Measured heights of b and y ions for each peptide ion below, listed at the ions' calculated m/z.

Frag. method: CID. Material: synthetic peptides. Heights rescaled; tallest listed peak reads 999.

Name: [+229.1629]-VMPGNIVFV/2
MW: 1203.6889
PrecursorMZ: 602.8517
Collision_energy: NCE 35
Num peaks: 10
265.15 474 y2
329.24 25 b1
364.22 125 y3
460.28 150 b2
557.33 50 b3
728.40 50 b5
745.42 150 y7
841.48 325 b6
876.46 25 y8
940.55 999 b7

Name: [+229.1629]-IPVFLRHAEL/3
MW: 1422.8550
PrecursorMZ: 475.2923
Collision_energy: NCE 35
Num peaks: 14
343.25 159 b1
369.72 23 y6^2
443.25 91 y7^2
469.24 272 y4
478.32 23 b6^2
539.38 227 b3
541.31 23 y9^2
546.85 341 b7^2
582.37 727 b8^2
625.34 91 y5
646.89 999 b9^2
686.44 91 b4
738.43 91 y6
885.49 45 y7

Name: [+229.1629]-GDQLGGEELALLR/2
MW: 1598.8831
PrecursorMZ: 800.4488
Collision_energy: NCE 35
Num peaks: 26
287.19 55 b1
288.20 44 y2
357.73 11 y6^2
401.29 100 y3
402.22 999 b2
472.32 100 y4
530.28 377 b3
585.41 588 y5
599.84 22 y11^2
643.36 477 b4
657.36 55 y12^2
700.38 333 b5
714.45 400 y6
757.40 355 b6
843.49 67 y7
886.45 411 b7
900.51 178 y8
957.54 655 y9
1015.49 810 b8
1070.62 300 y10
1128.57 244 b9
1198.68 910 y11
1199.61 755 b10
1312.69 333 b11
1313.71 222 y12
1425.78 411 b12

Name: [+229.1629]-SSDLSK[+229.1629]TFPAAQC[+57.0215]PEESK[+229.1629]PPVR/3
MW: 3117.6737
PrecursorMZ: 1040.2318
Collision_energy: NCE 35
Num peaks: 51
404.23 40 b2
456.80 280 y6^2
468.29 280 y4
519.26 440 b3
521.32 80 y7^2
585.84 80 y8^2
589.35 200 b7^2
632.35 120 b4
634.36 400 y9^2
662.88 519 b8^2
711.41 120 b9^2
714.38 280 y10^2
719.38 120 b5
746.92 160 b10^2
778.41 120 y11^2
782.44 480 b11^2
813.93 120 y12^2
825.55 280 y5
846.47 519 b12^2
849.45 40 y13^2
897.97 639 y14^2
912.58 639 y6
926.49 440 b13^2
971.51 240 y15^2
975.01 240 b14^2
1022.03 919 y16^2
1076.64 120 b6
1104.06 120 b16^2
1147.57 120 b17^2
1170.67 160 y8
1177.68 80 b7
1200.66 80 y17^2
1244.18 200 y18^2
1267.72 799 y9
1300.72 999 y19^2
1324.75 320 b8
1326.20 480 b18^2
1358.23 40 y20^2
1374.73 40 b19^2
1401.75 120 y21^2
1427.75 320 y10
1472.79 280 b21^2
1492.84 120 b10
1555.81 200 y11
1563.88 120 b11
1626.85 80 y12
1691.94 80 b12
1697.88 80 y13
1794.94 320 y14
1851.97 80 b13
1942.01 40 y15

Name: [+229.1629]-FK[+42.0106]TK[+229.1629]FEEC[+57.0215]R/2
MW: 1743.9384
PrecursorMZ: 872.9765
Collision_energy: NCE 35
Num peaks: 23
335.15 659 y2
377.24 230 b1
464.19 340 y3
503.33 70 b4^2
547.34 320 b2
549.28 50 y6^2
576.86 80 b5^2
593.23 90 y4
599.81 40 y7^2
641.38 360 b6^2
648.39 190 b3
684.86 470 y8^2
705.91 270 b7^2
740.30 280 y5
785.92 569 b8^2
1005.65 270 b4
1097.56 240 y6
1152.72 160 b5
1198.61 440 y7
1281.76 659 b6
1368.71 320 y8
1410.80 999 b7
1570.83 250 b8

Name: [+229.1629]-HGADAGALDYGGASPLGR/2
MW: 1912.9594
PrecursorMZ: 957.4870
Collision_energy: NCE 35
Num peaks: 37
367.23 80 b1
424.25 20 b2
442.28 40 y4
495.29 40 b3
519.26 30 b9^2
529.31 10 y5
600.35 20 y6
610.31 609 b4
629.31 20 b11^2
652.83 50 y14^2
657.37 50 y7
681.35 90 b5
693.34 20 b13^2
710.35 30 y15^2
714.39 60 y8
736.85 30 b14^2
738.37 50 b6
809.41 100 b7
841.92 20 b16^2
870.43 40 b17^2
877.45 999 y9
922.49 110 b8
992.48 100 y10
1037.52 689 b9
1105.56 70 y11
1176.60 30 y12
1200.58 70 b10
1233.62 150 y13
1257.61 20 b11
1304.66 609 y14
1314.63 40 b12
1385.66 50 b13
1419.69 60 y15
1472.70 50 b14
1490.72 40 y16
1547.74 140 y17
1739.85 30 b17

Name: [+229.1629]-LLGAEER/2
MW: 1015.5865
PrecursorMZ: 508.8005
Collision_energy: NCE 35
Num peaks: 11
175.12 180 y1
252.62 10 y4^2
304.16 849 y2
343.25 130 b1
456.34 110 b2
513.36 40 b3
561.26 90 y5
584.40 150 b4
674.35 170 y6
713.44 999 b5
842.48 270 b6

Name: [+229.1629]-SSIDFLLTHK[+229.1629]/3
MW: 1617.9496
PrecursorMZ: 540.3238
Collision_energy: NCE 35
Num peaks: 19
257.17 539 y2^2
307.69 340 y3^2
364.24 250 y4^2
376.28 719 y1
404.23 10 b2
420.78 70 y5^2
494.31 879 y6^2
513.33 999 y2
517.32 90 b3
608.37 30 y8^2
614.38 679 y3
622.35 190 b9^2
632.35 839 b4
651.88 20 y9^2
727.47 180 y4
779.41 509 b5
892.50 599 b6
1005.58 180 b7
1106.63 100 b8

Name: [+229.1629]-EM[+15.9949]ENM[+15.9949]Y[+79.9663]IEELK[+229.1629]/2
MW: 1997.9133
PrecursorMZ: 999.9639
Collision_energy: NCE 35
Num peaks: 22
359.21 350 b1
376.28 999 y1
489.36 839 y2
506.25 130 b2
552.28 10 y6^2
618.40 589 y3
635.29 410 b3
747.45 460 y4
749.33 290 b4
820.86 20 y10^2
860.53 290 y5
896.37 659 b5
1103.56 220 y6
1139.40 100 b6
1250.59 230 y7
1252.48 140 b7
1364.64 529 y8
1381.53 230 b8
1493.68 50 y9
1510.57 400 b9
1623.65 480 b10
1640.72 210 y10

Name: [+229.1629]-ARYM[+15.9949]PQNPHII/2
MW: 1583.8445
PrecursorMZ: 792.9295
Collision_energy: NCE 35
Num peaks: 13
382.24 30 y3
457.31 10 b2
479.30 80 y4
553.78 60 b7^2
593.34 20 y5
602.31 40 b8^2
620.37 10 b3
670.84 999 b9^2
727.38 859 b10^2
767.41 90 b4
818.45 70 y7
992.52 40 b6
1106.56 170 b7